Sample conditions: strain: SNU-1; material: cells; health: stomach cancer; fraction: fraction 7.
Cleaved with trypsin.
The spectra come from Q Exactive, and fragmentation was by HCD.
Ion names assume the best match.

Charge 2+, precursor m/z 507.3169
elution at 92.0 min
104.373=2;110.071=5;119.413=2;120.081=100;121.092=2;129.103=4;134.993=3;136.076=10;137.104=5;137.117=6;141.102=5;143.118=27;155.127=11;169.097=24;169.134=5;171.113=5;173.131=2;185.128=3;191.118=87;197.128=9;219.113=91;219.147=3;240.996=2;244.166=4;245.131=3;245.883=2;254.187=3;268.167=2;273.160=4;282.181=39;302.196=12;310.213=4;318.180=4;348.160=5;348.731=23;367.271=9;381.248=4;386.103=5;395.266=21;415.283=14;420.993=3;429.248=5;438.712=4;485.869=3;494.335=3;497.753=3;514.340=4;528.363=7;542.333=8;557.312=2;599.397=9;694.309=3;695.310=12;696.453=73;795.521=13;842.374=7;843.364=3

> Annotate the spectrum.
120.081 imm. F | 219.113 b2+ | 191.118 a2+ | 696.453 y6+ | 282.181 int. PAI | 169.097 int. PA | 348.731 y6++ | 395.266 int. PAIL | 415.283 y3+ | 795.521 y7+ | 302.196 y2+ | 155.127 y1+ | 197.128 int. VP | 599.397 y5+ | 542.333 int. PAILF | 528.363 y4+ | 137.117 y1-H2O+ | 141.102 int. PA-CO | 169.134 int. VP-CO | 381.248 int. VPAI | 318.180 b3+ | 185.128 int. AI | 268.167 int. VPA

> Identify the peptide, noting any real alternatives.
AFVPAILFK[+8.0142], secure, 99%

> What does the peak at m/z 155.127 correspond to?
The annotation at m/z 155.127 is y1+, which stands for the last residue (K), charge 1+.